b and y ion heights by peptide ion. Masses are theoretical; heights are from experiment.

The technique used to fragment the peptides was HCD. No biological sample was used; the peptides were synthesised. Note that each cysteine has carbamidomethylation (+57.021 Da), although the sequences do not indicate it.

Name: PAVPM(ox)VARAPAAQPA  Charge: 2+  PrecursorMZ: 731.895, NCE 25
[169.0972,46.95] "b2"
[187.1077,100.00] "y2"
[268.1656,53.08] "b3"
[315.1663,4.08] "y3"
[512.2537,2.04] "b5"
[554.2933,6.12] "y6"
[574.8159,4.08] "b12^2"
[598.3162,53.08] "y12^2"
[611.3221,4.08] "b6"
[638.8452,36.74] "b13^2"
[647.8505,4.08] "y13^2"
[687.3715,2.04] "b14^2"
[838.4604,2.04] "b8"
[852.4686,4.08] "y9"
[909.4975,4.08] "b9"
[951.5370,2.04] "y10"
[1148.6245,8.16] "b12"
[1195.6252,36.74] "y12"
[1276.6831,26.54] "b13"

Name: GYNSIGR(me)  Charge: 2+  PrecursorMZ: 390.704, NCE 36
[189.1346,41.99] "y1"
[221.0921,26.00] "b2"
[246.1561,56.01] "y2"
[335.1350,2.00] "b3"
[359.2401,27.00] "y3"
[446.2722,60.99] "y4"
[560.3151,100.00] "y5"

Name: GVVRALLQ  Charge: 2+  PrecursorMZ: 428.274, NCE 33
[147.0764,100.00] "y1"
[157.0972,9.00] "b2"
[242.1555,7.00] "b5^2"
[256.1656,2.00] "b3"
[260.1605,18.99] "y2"
[298.6976,2.00] "b6^2"
[412.2667,20.00] "b4"
[483.3038,27.00] "b5"
[596.3879,100.00] "b6"
[600.3828,13.00] "y5"
[699.4512,48.00] "y6"
[709.4719,70.02] "b7"

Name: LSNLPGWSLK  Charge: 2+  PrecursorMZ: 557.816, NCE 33
[147.1128,6.00] "y1"
[201.1234,11.00] "b2"
[260.1969,2.00] "y2"
[315.1663,27.00] "b3"
[344.1949,4.00] "y6^2"
[347.2289,8.00] "y3"
[428.2504,3.00] "b4"
[533.3082,3.00] "y4"
[590.3297,9.00] "y5"
[687.3824,100.00] "y6"
[800.4665,10.00] "y7"
[914.5094,14.00] "y8"
[1001.5414,15.00] "y9"

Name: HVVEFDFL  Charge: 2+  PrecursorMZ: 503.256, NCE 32
[132.1019,54.00] "y1"
[237.1346,64.99] "b2"
[279.1703,26.00] "y2"
[336.2030,23.00] "b3"
[465.2456,45.00] "b4"
[612.3140,18.01] "b5"
[727.3409,100.00] "b6"
[874.4094,14.00] "b7"

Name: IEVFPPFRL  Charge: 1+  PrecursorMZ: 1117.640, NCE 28
[243.1339,4.00] "b2"
[342.2024,6.00] "b3"
[586.3235,3.00] "b5"
[629.3770,25.00] "y5"
[776.4454,7.00] "y6"
[875.5138,52.00] "y7"
[986.5458,13.00] "b8"
[1004.5564,100.00] "y8"

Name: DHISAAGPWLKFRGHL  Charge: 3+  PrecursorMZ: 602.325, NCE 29
[127.0502,1.00] "b2^2"
[132.1019,18.01] "y1"
[253.0931,100.00] "b2"
[269.1608,5.00] "y2"
[298.1454,1.00] "b6^2"
[326.1823,6.00] "y3"
[366.1772,32.01] "b3"
[379.2270,2.00] "y6^2"
[435.7690,3.00] "y7^2"
[453.2092,6.00] "b4"
[482.2834,4.00] "y4"
[524.2463,3.00] "b5"
[577.3351,13.00] "y9^2"
[595.2834,5.00] "b6"
[605.8458,16.00] "y10^2"
[629.3518,18.01] "y5"
[641.3644,17.00] "y11^2"
[652.3049,13.00] "b7"
[676.8829,13.00] "y12^2"
[720.3989,91.02] "y13^2"
[757.4468,20.00] "y6"
[776.9410,50.00] "y14^2"
[845.4705,2.00] "y15^2"
[870.5308,8.00] "y7"
[935.4370,3.00] "b9"
[1056.6101,3.00] "y8"
[1153.6630,3.00] "y9"
[1210.6843,3.00] "y10"

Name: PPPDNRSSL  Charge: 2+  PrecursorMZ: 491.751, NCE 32
[132.1019,1.00] "y1"
[195.1128,4.00] "b2"
[394.6985,23.00] "y7^2"
[407.1925,2.00] "b4"
[443.2249,100.00] "y8^2"
[576.3100,20.00] "y5"
[691.3369,9.00] "y6"
[788.3897,68.99] "y7"
[885.4424,28.00] "y8"

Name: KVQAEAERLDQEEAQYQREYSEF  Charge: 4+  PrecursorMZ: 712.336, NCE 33
[166.0863,100.00] "y1"
[228.1707,9.00] "b2"
[295.1288,4.00] "y2"
[356.2292,6.00] "b3"
[382.1609,3.00] "y3"
[427.2664,4.00] "b4"
[456.7485,3.00] "b8^2"
[513.2905,3.00] "b9^2"
[556.3090,4.00] "b5"
[570.8040,17.00] "b10^2"
[627.3461,1.00] "b6"
[634.8333,12.00] "b11^2"
[699.3546,25.00] "b12^2"
[725.0259,3.00] "b18^3"
[756.3887,1.00] "b7"
[763.8759,26.00] "b13^2"
[768.0401,15.00] "b19^3"
[799.3945,14.00] "b14^2"
[807.3594,1.00] "y19^3"
[822.3946,13.00] "b20^3"
[830.3679,5.00] "y6"
[851.4053,14.00] "b21^3"
[863.4238,8.00] "b15^2"
[894.4194,20.00] "b22^3"
[958.4265,4.00] "y7"
[1121.4899,7.00] "y8"
[1151.5565,2.00] "b19^2"

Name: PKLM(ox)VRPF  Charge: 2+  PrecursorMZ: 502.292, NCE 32
[166.0863,10.31] "y1"
[226.1550,49.49] "b2"
[263.1390,19.59] "y2"
[339.2391,19.59] "b3"
[371.2256,4.12] "b6^2"
[419.2401,9.28] "y3"
[419.7520,3.09] "b7^2"
[453.7651,58.74] "y7^2"
[486.2745,2.06] "b4"
[518.3085,14.43] "y4"
[665.3439,37.11] "y5"
[741.4440,4.12] "b6"
[778.4280,100.00] "y6"
[906.5229,28.86] "y7"

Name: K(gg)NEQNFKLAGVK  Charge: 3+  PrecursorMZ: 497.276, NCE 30
[147.1128,54.00] "y1"
[244.1656,1.00] "y5^2"
[246.1812,6.00] "y2"
[303.2027,15.00] "y3"
[308.2130,6.00] "y6^2"
[357.1881,6.00] "b2"
[374.2398,23.00] "y4"
[381.7473,11.00] "y7^2"
[438.2039,1.00] "b6^2"
[438.7687,8.00] "y8^2"
[486.2307,4.00] "b3"
[487.3239,49.00] "y5"
[502.7980,14.00] "y9^2"
[567.3193,50.00] "y10^2"
[594.3120,10.00] "b9^2"
[614.2892,7.00] "b4"
[615.4188,27.00] "y6"
[622.8228,7.00] "b10^2"
[624.3408,100.00] "y11^2"
[672.3569,4.00] "b11^2"
[728.3322,8.00] "b5"
[762.4872,13.00] "y7"
[875.4006,7.00] "b6"
[876.5302,9.00] "y8"
[1004.5887,5.00] "y9"
[1133.6313,3.00] "y10"
[1247.6743,2.00] "y11"